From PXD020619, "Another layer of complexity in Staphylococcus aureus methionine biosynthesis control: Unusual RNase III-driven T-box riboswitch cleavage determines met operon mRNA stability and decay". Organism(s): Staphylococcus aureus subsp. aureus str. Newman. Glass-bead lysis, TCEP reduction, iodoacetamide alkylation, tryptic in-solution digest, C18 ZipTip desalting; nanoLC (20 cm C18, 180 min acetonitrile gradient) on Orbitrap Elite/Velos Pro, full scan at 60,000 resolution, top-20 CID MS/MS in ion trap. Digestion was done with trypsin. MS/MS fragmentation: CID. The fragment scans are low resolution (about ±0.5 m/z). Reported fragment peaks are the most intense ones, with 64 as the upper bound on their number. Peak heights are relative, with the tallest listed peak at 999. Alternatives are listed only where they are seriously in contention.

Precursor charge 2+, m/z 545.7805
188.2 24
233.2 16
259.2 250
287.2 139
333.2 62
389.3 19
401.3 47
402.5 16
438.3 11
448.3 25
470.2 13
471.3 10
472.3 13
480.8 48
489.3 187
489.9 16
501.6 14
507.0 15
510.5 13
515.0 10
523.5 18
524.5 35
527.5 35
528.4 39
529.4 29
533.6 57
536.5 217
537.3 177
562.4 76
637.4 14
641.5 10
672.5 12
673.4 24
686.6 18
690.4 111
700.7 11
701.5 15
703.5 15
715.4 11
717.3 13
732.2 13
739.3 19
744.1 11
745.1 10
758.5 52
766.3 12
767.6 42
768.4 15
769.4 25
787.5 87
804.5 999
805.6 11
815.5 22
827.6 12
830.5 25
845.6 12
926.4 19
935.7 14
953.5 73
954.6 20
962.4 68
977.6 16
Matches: unassigned